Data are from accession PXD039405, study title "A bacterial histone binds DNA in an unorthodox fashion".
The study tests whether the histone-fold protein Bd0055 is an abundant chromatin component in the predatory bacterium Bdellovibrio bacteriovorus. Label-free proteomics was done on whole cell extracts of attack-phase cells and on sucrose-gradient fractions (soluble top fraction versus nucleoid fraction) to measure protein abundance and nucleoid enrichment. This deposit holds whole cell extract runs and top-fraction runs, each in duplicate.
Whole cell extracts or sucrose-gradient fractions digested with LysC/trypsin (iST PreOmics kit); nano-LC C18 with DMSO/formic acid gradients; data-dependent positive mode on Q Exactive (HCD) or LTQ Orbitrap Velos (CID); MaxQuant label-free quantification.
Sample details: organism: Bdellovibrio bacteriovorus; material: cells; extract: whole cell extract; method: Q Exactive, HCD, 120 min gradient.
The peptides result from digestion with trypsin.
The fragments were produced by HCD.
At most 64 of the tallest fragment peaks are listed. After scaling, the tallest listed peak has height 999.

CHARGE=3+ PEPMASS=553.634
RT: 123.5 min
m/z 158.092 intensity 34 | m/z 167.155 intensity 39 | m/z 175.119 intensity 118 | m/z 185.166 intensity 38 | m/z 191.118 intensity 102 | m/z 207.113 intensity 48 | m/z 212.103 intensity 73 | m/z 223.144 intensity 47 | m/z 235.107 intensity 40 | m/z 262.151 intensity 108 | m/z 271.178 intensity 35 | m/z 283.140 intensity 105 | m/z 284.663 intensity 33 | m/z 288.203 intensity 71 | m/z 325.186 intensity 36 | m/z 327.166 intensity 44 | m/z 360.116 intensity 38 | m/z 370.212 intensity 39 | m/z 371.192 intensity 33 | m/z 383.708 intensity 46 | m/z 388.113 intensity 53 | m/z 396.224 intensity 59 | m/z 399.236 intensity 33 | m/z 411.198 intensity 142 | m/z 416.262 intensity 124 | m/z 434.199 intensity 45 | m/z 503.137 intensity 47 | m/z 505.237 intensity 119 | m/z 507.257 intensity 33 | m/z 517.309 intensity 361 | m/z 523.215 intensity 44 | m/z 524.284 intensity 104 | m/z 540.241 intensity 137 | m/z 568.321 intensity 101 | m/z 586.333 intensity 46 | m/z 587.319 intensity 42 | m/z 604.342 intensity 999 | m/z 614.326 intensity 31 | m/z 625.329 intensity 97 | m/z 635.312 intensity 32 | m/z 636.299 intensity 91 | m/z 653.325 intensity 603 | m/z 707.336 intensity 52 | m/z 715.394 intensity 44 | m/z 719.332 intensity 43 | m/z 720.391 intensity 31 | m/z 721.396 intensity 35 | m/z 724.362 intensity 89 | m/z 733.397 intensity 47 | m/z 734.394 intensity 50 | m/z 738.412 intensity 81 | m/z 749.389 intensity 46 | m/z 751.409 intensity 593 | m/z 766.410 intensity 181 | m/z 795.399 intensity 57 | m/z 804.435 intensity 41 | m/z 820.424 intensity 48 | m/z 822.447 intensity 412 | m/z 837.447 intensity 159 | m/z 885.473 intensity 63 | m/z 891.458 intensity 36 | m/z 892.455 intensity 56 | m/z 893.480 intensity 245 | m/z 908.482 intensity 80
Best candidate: LPNAQELAAFSTQLR [confident]
Molecular formula: C73H119N21O23
Matched intensity: 79%
Cleavages seen: 12 of 14
Organism: Bdellovibrio bacteriovorus
Precursor neutral mass: 1657.880 Da
Fragment ions:
175.119	y1
288.203	y2
416.262	y3
517.309	y4
604.342	y5
751.409	y6
822.447	y7
893.480	y8
325.186	b3
396.224	b4
524.284	b5
653.325	b6
766.410	b7
837.447	b8
908.482	b9
158.092	y1-NH3
271.178	y2-NH3
399.236	y3-NH3
586.333	y5-H2O
587.319	y5-NH3
733.397	y6-H2O
804.435	y7-H2O
507.257	b5-NH3
635.312	b6-H2O
636.299	b6-NH3
749.389	b7-NH3
820.424	b8-NH3
891.458	b9-NH3
625.329	a6
738.412	a7
207.113	int. FS-CO
212.103	int. PN
235.107	int. FS
283.140	int. PNA
371.192	int. QEL
411.198	int. PNAQ
540.241	int. PNAQE